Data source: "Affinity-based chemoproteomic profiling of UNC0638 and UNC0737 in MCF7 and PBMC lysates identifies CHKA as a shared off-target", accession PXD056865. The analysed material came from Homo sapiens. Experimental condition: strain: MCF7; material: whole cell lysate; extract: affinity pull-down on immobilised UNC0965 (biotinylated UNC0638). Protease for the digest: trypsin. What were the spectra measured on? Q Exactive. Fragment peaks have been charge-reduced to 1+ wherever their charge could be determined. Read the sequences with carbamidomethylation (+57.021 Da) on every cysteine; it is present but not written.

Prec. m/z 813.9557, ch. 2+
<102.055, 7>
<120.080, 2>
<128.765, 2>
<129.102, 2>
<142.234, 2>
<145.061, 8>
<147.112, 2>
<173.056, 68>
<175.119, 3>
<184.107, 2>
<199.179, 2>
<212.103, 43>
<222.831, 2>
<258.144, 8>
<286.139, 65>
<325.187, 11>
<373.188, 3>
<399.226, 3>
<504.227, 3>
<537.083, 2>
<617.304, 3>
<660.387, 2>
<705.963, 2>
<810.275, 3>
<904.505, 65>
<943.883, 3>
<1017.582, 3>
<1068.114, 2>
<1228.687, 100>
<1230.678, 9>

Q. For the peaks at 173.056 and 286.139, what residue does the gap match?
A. With a residue mass of 113.084, leucine or isoleucine (L/I) matches the gap of 113.083.

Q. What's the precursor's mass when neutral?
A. 1625.897 Da; that is (m/z − 1.00728) times 2.

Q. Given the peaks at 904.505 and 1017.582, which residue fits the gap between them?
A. Difference 113.077, in line with leucine or isoleucine (L/I) (residue mass 113.084).

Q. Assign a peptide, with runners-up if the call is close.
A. (carb)-ELIPNIPFQMLLR (0.90)

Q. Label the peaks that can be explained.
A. 102.055 = imm. E, 120.080 = imm. F, 145.061 = a1, 173.056 = b1, 175.119 = y1, 184.107 = int. PN-CO, 212.103 = int. PN, 258.144 = a2, 286.139 = b2, 325.187 = int. IPN, 373.188 = int. PFQ, 399.226 = b3, 504.227 = int. PFQM, 660.387 = y5, 904.505 = y7, 1017.582 = y8, 1228.687 = y10

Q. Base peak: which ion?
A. The ion observed at m/z 1228.687 is y10. It represents the last 10 residues (PNIPFQMLLR), charge 1+.